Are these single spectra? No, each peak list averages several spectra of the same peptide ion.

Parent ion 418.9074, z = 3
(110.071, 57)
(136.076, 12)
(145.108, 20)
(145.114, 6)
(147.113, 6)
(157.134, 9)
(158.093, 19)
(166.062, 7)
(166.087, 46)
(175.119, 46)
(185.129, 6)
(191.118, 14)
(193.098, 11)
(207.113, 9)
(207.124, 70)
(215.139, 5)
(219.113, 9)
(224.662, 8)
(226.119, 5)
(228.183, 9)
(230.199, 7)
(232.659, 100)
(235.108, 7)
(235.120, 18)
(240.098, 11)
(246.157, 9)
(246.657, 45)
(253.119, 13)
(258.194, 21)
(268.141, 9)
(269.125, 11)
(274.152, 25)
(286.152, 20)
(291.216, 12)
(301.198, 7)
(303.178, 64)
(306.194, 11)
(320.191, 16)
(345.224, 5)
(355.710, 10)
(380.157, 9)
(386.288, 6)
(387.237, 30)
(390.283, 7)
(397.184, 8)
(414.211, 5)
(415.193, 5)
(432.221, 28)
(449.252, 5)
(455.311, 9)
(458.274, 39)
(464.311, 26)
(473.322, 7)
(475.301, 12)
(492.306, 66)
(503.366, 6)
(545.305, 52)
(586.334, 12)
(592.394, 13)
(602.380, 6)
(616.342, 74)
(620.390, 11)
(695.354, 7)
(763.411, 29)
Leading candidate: [iTRAQ4plex]-LPHFAIEQR (confident)
Modified residues: an iTRAQ 4-plex tag on the N-terminus | Calculated monoisotopic mass: 1253.7002 Da | Explained intensity: 59% | Order taken from the database: P2-H3
Fragment annotation: 616.342 y5, 207.124 internal PH-CO, 492.306 b3, 303.178 y2, 110.071 Imm-H, 545.305 y4, 175.119 y1, 246.657 b3++, 763.411 y6, 432.221 y3, 464.311 a3, 258.194 b1, 145.108 intact tag, 286.152 y2-NH3, 158.093 y1-NH3, 235.120 internal PH, 320.191 b4++, 191.118 internal FA-CO, 355.710 b5++, 219.113 internal FA, 157.134 internal AI-CO, 695.354 internal PHFAIE, 230.199 a1, 185.129 internal AI, 414.211 y3-H2O, 415.193 y3-NH3

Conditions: The sample analysed here came from Plasmodium falciparum. The technique used to fragment the peptides was HCD.